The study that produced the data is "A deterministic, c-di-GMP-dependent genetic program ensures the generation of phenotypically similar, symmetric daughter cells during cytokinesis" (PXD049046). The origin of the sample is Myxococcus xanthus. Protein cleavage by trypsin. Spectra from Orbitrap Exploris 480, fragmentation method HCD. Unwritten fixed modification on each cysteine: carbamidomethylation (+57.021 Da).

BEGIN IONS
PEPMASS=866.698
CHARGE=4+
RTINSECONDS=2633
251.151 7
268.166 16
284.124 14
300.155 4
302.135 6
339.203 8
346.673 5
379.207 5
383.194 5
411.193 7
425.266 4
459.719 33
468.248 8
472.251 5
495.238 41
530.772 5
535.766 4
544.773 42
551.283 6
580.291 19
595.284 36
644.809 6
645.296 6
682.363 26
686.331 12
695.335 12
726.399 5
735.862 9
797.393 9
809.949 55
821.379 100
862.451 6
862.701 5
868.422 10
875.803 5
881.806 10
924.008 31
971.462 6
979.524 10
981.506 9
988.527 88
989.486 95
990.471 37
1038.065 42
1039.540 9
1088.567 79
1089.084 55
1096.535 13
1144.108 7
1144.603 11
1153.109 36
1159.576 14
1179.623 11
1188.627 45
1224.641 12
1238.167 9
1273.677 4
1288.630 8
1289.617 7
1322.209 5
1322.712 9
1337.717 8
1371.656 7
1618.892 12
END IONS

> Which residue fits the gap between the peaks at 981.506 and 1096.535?
For a gap of 115.029, the match is aspartate (D), with residue mass 115.027.

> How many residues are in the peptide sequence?
32 amino acid residues.

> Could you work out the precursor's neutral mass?
The value is 3462.763 Da, the product of (m/z − 1.00728) and 4.

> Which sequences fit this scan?
HLQTDPEPAVAETVEDLPALIKDLADGAEHLR - very strong, 99%

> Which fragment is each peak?
y3 at 425.266, y6 at 682.363, y7 at 797.393, y8 at 868.422, y9 at 981.506, y10 at 1096.535, y11 at 1224.641, y12 at 1337.717, y15 at 1618.892, y15^2 at 809.949, y17^2 at 924.008, y18^2 at 988.527, y19^2 at 1038.065, y21^2 at 1153.109, y22^2 at 1188.627, y23^2 at 1238.167, y24^2 at 1273.677, y25^2 at 1322.209, y25^3 at 881.806, b2 at 251.151, b3 at 379.207, b5 at 595.284, b6^2 at 346.673, b7 at 821.379, b7^2 at 411.193, b8^2 at 459.719, b9^2 at 495.238, b10^2 at 544.773, b11 at 1159.576, b11^2 at 580.291, b12 at 1288.630, b12^2 at 644.809, b13^2 at 695.335, y18-18^2 at 979.524, y21-18^2 at 1144.108, y21-17^2 at 1144.603, y22-18^2 at 1179.623, b9-18 at 971.462, b10-18^2 at 535.766, b13-18 at 1371.656, b13-18^2 at 686.331, b14-18^2 at 735.862, p-17^4 at 862.451, internal-PAV at 268.166, internal-AET-18 at 284.124, internal-VAE at 300.155, internal-AET at 302.135, internal-PAVA at 339.203, internal-PAVAE at 468.248, p-17^4 isotope at 862.701, y25^2 isotope at 1322.712